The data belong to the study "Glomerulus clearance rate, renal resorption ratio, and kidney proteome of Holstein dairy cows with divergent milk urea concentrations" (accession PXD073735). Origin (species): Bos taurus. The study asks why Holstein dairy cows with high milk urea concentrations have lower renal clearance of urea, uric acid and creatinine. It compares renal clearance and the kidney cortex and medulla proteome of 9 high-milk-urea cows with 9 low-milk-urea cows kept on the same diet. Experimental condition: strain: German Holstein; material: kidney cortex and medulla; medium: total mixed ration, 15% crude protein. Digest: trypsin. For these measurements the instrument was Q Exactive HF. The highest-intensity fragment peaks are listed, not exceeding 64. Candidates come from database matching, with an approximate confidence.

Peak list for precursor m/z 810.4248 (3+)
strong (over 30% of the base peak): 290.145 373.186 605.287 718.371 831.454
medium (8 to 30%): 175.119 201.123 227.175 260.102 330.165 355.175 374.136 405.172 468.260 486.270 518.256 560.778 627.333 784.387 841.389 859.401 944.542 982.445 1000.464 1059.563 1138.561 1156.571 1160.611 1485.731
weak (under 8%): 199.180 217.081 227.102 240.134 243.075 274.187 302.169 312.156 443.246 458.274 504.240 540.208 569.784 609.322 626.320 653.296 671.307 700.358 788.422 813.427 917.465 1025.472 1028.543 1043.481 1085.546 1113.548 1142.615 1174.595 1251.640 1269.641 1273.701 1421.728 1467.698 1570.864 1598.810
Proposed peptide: GW[+15.9949]ILPEM[+15.9949]PSLITDILLSLDDR
Posterior probability: 0.70
Other contenders: anything else (prob. 0.30)
Peak identities: 175.12 (y_1), 290.15 (y_2), 405.17 (y_3), 518.26 (y_4), 605.29 (y_5), 718.37 (y_6), 831.45 (y_7), 944.54 (y_8), 1059.56 (y_9), 1160.61 (y_10), 1273.70 (y_11), 1570.86 (y_14), 260.10 (b_2), 373.19 (b_3), 486.27 (b_4), 859.40 (b_7), 1043.48 (b_9), 1156.57 (b_10), 1269.64 (b_11), 1485.73 (b_13), 1598.81 (b_14), 700.36 (y_6-18), 355.18 (b_3-18), 468.26 (b_4-18), 841.39 (b_7-18), 1025.47 (b_9-18), 1138.56 (b_10-18), 1251.64 (b_11-18), 1421.73 (b_13-64), 458.27 (a_4), 199.18 (int IL-28), 201.12 (int SL), 217.08 (int TD), 227.10 (int PE), 227.18 (int IL), 312.16 (int ITD-18), 330.17 (int ITD), 374.14 (int PEM[+15.9949]), 443.25 (int LITD), 627.33 (int PSLITD), 671.31 (int PEM[+15.9949]PSL)